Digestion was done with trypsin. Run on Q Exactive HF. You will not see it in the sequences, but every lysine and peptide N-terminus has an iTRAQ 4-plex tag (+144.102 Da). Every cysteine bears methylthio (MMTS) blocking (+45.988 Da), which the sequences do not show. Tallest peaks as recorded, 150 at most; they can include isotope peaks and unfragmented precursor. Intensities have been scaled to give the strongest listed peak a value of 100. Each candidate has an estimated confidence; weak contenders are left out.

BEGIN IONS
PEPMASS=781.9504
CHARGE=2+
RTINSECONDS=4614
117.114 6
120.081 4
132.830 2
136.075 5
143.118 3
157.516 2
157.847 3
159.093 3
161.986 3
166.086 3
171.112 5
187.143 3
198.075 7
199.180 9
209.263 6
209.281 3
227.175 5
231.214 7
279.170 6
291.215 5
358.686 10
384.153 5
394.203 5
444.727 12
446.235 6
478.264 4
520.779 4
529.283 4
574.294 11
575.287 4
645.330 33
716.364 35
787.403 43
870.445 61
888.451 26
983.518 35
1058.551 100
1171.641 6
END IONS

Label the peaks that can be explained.
166.086 = y1, 279.170 = y2, 446.235 = b3, 574.294 = b4, 645.330 = b5, 716.364 = b6, 787.403 = b7, 888.451 = b8, 1058.551 = b10, 1171.641 = b11, 870.445 = b8-H2O, 983.518 = b9-H2O, 143.118 = internal LG-CO, 171.112 = internal LG, 199.180 = internal IL-CO, 227.175 = internal IL, 120.081 = Imm-F, 117.114 = reporter

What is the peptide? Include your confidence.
{"TAEQAAATLGILLF": "99%"}